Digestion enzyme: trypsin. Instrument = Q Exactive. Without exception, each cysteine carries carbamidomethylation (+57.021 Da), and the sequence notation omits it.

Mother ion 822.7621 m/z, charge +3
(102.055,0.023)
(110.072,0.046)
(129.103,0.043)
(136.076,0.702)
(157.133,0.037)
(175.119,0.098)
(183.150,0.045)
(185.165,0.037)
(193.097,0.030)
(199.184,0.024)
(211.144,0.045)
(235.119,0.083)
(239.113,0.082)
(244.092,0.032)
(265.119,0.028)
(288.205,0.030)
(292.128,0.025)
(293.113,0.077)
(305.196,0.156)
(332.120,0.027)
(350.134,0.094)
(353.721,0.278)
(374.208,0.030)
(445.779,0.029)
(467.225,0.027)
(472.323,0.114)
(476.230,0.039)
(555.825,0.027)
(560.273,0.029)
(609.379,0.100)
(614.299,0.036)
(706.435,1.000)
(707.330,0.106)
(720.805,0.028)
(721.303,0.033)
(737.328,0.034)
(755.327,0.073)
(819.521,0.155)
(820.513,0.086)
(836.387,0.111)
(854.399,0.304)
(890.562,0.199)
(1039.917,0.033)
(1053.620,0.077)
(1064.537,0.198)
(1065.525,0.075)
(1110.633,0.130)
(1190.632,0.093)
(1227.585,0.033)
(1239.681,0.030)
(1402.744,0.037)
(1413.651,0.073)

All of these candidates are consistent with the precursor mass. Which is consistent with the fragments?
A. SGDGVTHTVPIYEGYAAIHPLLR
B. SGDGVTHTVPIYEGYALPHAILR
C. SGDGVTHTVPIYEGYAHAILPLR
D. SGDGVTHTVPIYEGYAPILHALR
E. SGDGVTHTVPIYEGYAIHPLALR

SGDGVTHTVPIYEGYALPHAILR, labeled B.

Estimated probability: 0.99
Fragment matches: y1 at 175.12, y2 at 288.21, y4 at 472.32, y5 at 609.38, y5++ at 305.20, y6 at 706.44, y6++ at 353.72, y7 at 819.52, y8 at 890.56, y8++ at 445.78, y9 at 1053.62, y10 at 1110.63, y10++ at 555.83, y11 at 1239.68, y12 at 1402.74, b8 at 755.33, b9 at 854.40, b10++ at 476.23, b11 at 1064.54, b12 at 1227.59, b12++ at 614.30, b14 at 1413.65, b14++ at 707.33, b8-H2O at 737.33, b9-H2O at 836.39, b10-H2O++ at 467.23, int PI-CO at 183.15, int PI at 211.14, int PH at 235.12, int TH at 239.11, int YE-CO at 265.12, int GYA at 292.13, int YE at 293.11, int YEG at 350.13, int PIY at 374.21, int PIYEG at 560.27, Imm-E at 102.06, Imm-H at 110.07, Imm-Y at 136.08